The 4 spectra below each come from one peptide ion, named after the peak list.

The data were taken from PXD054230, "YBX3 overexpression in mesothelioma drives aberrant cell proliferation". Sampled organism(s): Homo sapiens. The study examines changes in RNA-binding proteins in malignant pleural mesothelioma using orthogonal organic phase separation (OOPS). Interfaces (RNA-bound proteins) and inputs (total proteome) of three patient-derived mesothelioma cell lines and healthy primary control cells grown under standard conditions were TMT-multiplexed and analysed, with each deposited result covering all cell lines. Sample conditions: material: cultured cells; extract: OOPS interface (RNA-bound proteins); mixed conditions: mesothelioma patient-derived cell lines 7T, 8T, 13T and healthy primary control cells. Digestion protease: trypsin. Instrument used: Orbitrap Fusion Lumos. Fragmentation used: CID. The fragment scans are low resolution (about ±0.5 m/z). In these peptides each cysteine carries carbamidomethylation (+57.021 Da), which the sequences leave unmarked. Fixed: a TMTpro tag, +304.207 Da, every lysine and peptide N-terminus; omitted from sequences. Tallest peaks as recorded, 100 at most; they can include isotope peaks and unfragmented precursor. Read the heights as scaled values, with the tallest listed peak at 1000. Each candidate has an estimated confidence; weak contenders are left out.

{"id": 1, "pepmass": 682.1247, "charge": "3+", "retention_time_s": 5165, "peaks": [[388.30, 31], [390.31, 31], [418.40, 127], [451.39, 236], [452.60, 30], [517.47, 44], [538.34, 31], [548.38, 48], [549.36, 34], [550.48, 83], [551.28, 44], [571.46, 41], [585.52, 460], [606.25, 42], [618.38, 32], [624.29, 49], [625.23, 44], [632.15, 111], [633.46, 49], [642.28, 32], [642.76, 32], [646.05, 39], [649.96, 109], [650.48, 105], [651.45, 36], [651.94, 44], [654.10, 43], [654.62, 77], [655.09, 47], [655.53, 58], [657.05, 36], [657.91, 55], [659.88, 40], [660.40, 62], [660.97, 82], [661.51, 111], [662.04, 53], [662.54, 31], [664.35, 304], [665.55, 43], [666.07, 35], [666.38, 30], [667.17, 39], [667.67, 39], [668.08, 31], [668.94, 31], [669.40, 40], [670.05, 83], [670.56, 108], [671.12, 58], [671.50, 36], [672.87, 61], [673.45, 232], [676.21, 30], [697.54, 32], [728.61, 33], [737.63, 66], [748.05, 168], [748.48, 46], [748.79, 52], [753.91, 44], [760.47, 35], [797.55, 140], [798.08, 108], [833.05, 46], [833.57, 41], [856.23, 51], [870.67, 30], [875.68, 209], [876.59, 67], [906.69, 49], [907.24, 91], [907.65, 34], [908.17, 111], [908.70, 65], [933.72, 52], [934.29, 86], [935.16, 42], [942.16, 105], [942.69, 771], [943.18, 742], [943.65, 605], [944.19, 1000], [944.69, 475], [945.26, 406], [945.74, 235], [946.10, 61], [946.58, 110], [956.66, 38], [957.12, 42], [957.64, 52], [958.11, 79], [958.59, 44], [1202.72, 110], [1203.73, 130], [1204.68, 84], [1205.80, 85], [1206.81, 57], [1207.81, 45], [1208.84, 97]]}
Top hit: KKPVEVK
Conf.: highly likely, 90%
Lower-ranked matches: none in contention
Calculated monoisotopic mass: 2043.3562 Da | Intensity explained: 14% | Bond coverage: 4 of 6 | Neutral mass: 2043.352 Da
Explained peaks: b2^2 (585.52), y1 (451.39), y5 (875.68), b5^2 (748.05), b6^2 (797.55), y3-H2O (661.51), y2 (550.48), y5 13C (876.59), b1 (737.63)

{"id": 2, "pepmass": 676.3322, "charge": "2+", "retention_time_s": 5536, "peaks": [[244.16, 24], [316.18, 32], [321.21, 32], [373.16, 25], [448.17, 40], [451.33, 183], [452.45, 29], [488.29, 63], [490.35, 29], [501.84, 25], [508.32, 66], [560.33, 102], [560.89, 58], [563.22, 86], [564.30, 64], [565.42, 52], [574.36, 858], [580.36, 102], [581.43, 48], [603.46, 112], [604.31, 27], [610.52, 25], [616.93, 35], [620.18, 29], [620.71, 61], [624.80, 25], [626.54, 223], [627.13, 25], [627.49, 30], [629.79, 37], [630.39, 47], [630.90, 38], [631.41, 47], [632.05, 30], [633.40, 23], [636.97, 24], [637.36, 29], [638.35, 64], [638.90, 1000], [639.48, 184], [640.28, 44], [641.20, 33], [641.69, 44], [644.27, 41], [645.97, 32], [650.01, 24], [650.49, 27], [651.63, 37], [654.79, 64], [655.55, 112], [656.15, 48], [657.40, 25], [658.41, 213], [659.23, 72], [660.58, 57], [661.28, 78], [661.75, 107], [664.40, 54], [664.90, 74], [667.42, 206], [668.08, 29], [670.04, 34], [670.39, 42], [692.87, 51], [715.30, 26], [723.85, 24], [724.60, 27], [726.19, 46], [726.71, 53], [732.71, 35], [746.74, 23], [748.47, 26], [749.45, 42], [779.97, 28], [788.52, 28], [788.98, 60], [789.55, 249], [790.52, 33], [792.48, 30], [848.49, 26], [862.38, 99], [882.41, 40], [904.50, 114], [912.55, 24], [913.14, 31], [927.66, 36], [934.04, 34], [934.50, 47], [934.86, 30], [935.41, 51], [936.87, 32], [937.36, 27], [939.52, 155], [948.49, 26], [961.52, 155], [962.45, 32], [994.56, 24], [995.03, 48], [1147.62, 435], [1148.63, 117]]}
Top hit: GQLWDGWEG
Conf.: almost certain, 99%
Lower-ranked matches: none in contention
Calculated monoisotopic mass: 1350.6529 Da | Intensity explained: 22% | Bond coverage: 6 of 8 | Neutral mass: 1350.650 Da
Explained peaks: b7 (1147.62), b4 (789.55), parent-H2O^2 (667.42), b6 (961.52), b7 13C (1148.63), b5 (904.50), b3 (603.46), y7 (862.38), y5 (563.22), y4 (448.17), b4 13C (790.52), b6 13C (962.45), b2 (490.35), b3 13C (604.31), y3-H2O (373.16)

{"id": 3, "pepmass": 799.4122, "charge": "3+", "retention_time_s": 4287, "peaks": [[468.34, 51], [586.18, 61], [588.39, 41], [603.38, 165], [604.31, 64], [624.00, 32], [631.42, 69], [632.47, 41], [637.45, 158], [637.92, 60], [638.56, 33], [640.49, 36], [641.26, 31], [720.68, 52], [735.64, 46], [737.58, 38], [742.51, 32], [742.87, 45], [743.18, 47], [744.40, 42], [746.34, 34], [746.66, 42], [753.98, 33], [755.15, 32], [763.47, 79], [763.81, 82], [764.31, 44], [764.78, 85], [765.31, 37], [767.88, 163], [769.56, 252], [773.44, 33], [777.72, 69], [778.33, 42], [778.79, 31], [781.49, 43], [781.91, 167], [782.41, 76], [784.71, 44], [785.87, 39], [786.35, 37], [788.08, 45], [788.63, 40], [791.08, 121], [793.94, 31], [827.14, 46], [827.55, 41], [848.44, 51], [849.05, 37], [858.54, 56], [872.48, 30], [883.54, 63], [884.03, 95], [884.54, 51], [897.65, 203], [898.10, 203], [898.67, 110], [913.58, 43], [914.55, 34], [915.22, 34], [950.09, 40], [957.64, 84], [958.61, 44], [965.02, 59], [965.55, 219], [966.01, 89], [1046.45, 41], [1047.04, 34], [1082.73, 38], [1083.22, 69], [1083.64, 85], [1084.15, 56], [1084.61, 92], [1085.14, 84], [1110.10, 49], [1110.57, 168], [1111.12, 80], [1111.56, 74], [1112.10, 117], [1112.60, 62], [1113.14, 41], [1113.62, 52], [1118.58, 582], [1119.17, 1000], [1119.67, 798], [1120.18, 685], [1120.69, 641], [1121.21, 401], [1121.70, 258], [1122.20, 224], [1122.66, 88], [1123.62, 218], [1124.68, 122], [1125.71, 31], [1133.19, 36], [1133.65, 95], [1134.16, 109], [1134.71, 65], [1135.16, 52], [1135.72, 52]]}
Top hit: YYINVCRPLNPVPGCNR
Conf.: almost certain, 99%
Lower-ranked matches: none in contention
Calculated monoisotopic mass: 2395.2214 Da | Intensity explained: 10% | Bond coverage: 6 of 16 | Neutral mass: 2395.215 Da
Explained peaks: y10 (1123.62), b12^2 (897.65), y5 or a2 (603.38), b7^2 (637.45), y10 13C (1124.68), b5 (957.64), b4 (858.54), b1 (468.34), b5 13C (958.61), y8 (913.58)

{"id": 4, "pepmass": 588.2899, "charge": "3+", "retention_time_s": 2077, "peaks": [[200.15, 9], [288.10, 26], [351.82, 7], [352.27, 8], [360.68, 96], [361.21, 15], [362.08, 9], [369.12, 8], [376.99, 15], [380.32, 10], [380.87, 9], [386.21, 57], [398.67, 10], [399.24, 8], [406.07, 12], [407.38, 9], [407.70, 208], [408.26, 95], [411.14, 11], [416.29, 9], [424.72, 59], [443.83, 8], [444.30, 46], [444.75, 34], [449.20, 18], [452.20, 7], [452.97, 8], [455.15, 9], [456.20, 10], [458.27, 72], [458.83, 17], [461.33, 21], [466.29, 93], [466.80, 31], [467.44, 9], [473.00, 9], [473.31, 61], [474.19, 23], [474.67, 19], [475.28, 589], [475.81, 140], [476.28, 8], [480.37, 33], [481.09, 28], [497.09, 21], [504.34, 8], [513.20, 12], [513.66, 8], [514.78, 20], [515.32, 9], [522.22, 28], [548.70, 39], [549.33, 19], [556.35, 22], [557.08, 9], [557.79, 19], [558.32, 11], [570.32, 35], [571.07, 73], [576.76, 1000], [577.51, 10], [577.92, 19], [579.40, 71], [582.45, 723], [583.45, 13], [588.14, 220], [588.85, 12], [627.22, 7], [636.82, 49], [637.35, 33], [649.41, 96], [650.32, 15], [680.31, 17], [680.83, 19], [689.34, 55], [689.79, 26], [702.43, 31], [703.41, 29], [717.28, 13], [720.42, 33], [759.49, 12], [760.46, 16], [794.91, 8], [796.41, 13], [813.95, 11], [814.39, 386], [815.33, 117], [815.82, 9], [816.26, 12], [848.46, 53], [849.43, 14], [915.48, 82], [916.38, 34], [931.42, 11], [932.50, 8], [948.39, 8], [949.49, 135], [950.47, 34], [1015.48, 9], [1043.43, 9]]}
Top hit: SGAEAQTPEDSPNR
Conf.: almost certain, 99%
Lower-ranked matches: none in contention
Calculated monoisotopic mass: 1761.8454 Da | Intensity explained: 55% | Bond coverage: 6 of 13 | Neutral mass: 1761.848 Da
Explained peaks: parent-H2O^3 (582.45), b7^2 (475.28), y7 (814.39), y7^2 (407.70), b7 (949.49), y7 13C (815.33), b4 (649.41), b5^2 (360.68), b7-H2O^2 (466.29), y8 (915.48), y8^2 (458.27), b9-H2O^2 (579.40), y4 (473.31), y3 (386.21), b11^2 (689.34), b6 (848.46), b10-H2O^2 (636.82), y5-H2O (570.32), y8 13C (916.38), b7 13C (950.47), b5 (720.42), b5-H2O (702.43), y9^2 (522.22), y4 13C (474.19), b4 13C (650.32), b6 13C (849.43)